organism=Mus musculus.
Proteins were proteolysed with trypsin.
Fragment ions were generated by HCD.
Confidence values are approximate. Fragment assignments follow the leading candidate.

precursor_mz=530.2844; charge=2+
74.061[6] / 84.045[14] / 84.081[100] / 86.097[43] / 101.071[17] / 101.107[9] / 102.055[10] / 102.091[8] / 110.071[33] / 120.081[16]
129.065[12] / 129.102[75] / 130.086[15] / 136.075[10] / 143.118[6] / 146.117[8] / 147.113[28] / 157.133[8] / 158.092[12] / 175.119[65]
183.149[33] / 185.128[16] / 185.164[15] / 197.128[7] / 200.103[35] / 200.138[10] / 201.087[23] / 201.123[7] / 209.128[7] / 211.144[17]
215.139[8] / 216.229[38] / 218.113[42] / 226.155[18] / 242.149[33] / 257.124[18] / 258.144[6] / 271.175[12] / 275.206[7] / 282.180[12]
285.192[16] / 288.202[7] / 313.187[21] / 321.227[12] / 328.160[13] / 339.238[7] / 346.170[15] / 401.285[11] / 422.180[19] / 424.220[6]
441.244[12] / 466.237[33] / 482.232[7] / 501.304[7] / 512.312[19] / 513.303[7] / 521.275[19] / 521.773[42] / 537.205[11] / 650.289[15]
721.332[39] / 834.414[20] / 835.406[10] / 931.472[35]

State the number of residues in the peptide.
9 amino acid residues.

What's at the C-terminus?
That is arginine (R).

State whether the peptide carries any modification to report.
Yes, it bears carbamidomethylation on C7.

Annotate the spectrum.
175.119  y1
422.180  y3
537.205  y4
650.289  y5
721.332  y6
834.414  y7
931.472  y8
466.237  y8(2+)
226.155  b2
339.238  b3
158.092  y1-17
209.128  b2-17
321.227  b3-18
197.128  b4-17(2+)
101.107  a1
521.275  prec-18(2+)
521.773  prec-17(2+)
282.180  PLA internal
84.081  Imm-K-17
86.097  Imm-L/I

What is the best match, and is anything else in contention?
  KPLALDC[+57.0215]SR (confidence 0.99)

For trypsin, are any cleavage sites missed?
Zero missed sites.